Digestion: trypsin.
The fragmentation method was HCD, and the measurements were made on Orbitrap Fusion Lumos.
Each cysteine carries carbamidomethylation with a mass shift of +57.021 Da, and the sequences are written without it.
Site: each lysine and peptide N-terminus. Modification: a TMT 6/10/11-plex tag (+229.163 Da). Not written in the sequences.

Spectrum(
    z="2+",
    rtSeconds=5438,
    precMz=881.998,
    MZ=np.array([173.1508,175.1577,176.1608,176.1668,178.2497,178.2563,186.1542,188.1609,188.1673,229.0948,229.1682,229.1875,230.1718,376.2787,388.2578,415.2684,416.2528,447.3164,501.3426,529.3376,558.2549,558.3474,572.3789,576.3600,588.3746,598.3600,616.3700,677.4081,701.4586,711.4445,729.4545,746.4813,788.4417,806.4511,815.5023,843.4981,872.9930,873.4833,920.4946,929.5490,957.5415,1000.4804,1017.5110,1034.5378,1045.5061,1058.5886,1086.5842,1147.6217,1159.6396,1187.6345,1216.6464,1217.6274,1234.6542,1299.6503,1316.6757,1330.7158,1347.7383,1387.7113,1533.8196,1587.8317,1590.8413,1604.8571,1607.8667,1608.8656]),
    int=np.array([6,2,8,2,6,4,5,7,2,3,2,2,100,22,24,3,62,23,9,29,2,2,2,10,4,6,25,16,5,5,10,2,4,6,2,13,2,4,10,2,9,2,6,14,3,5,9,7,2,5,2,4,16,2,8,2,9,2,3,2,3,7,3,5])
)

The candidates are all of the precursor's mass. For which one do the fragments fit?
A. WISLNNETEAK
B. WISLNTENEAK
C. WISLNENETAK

Candidate A, WISLNNETEAK. The number of matched b and y ions is 20 for A, 16 for B and 16 for C.

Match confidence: firm, 99%
Fragment assignments:
- int NN, 229.09
- cleaved tag, 230.17
- y1, 376.28
- a1, 388.26
- b1, 416.25
- y2, 447.32
- a2, 501.34
- b2, 529.34
- y3-H2O, 558.35
- y3, 576.36
- a3, 588.37
- b3-H2O, 598.36
- b3, 616.37
- y4, 677.41
- a4, 701.46
- b4-H2O, 711.44
- b4, 729.45
- y5-H2O, 788.44
- y5, 806.45
- a5, 815.50
- b5, 843.50
- p-H2O^2, 872.99
- p-NH3^2, 873.48
- y6, 920.49
- a6, 929.55
- b6, 957.54
- y7-NH3, 1017.51
- y7, 1034.54
- a7, 1058.59
- b7, 1086.58
- y8, 1147.62
- a8, 1159.64
- b8, 1187.63
- y9-H2O, 1216.65
- y9-NH3, 1217.63
- y9, 1234.65
- b9-NH3, 1299.65
- b9, 1316.68
- y10-NH3, 1330.72
- y10, 1347.74
- b10, 1387.71